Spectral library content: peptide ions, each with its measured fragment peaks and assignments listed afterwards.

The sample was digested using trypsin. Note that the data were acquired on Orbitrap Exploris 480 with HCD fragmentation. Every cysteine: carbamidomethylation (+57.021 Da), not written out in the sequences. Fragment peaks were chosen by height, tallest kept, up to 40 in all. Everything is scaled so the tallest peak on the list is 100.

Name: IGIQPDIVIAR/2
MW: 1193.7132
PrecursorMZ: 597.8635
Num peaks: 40
120.081 3
129.102 2
131.118 5
136.076 10
143.118 10 a2
171.113 13 b2
175.120 7 y1
201.124 6 internal DI-CO
225.125 2
228.993 4
229.120 2 internal DI
239.176 2
242.150 8 internal IQ
246.157 4 y2
249.160 2
284.197 9 b3
299.173 6 internal GIQ
301.224 6
326.172 4 internal PDI
359.240 6 y3
384.266 2
392.239 4 y7²⁺
409.211 3
412.256 3 b4
425.240 3 internal PDIV
437.204 2
447.264 14 y8-H2O²⁺
458.309 7 y4
536.272 2
571.392 15 y5
686.415 5 y6
766.443 2 y7-NH3
783.472 100 y7
819.403 2
893.529 2
894.505 12 y8-NH3
911.532 14 y8
918.474 3
1064.611 3 y10-NH3
1081.637 9 y10
How sure: 0.99

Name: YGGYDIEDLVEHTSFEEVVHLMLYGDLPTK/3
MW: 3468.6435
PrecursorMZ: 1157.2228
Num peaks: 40
129.102 14 y1-H2O
130.086 12 y1-NH3
136.075 66 Y immonium
147.113 24 y1
193.096 12 a2
199.107 11 internal PT
221.091 19 b2
248.160 17 y2
251.149 10 internal HL
278.113 32 b3
327.202 11 y3-H2O
336.118 14 internal GYD
345.212 100 y3
393.139 21 internal GGYD
413.181 22
458.296 53 y4
538.191 10 b5-H2O
556.202 32 b5
630.344 21 y6
641.292 12
644.341 19 y11²⁺
793.408 24 y7
830.380 15
906.492 21 y8
913.354 13 b8
943.469 10
1037.531 43 y9
1040.516 10
1108.554 18 y19²⁺
1150.615 33 y10
1151.591 21
1160.522 15 b20²⁺
1173.065 18 y20²⁺
1222.606 11 y21²⁺
1287.668 36 y11
1386.740 15 y12
1392.659 10 y24-NH3²⁺
1401.188 13 y24²⁺
1506.686 16 b26²⁺
1515.735 11
How sure: 0.98